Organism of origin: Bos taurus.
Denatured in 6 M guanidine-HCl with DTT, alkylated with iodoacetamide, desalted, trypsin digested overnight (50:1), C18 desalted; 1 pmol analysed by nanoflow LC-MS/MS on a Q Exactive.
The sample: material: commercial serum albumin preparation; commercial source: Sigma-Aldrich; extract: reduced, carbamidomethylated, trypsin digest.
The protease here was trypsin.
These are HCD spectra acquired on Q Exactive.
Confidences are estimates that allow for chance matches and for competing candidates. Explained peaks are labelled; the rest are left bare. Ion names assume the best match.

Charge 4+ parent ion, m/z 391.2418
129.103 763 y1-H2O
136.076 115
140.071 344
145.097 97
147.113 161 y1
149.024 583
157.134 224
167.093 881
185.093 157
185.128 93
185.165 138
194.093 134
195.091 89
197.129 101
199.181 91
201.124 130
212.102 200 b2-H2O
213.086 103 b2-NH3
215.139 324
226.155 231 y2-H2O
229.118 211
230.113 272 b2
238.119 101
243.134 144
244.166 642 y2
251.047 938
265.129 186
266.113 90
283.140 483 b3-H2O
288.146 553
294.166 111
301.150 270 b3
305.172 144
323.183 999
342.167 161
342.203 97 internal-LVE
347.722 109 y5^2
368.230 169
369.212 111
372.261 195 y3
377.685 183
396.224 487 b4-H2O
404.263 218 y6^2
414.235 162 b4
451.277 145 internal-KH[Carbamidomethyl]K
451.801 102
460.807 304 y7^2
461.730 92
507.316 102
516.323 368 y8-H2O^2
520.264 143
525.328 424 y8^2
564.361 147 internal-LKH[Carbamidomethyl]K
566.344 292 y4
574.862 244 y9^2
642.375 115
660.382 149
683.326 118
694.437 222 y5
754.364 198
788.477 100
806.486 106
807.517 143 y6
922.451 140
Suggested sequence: QTALVELLKH[Carbamidomethyl]KPK (prob. 70%)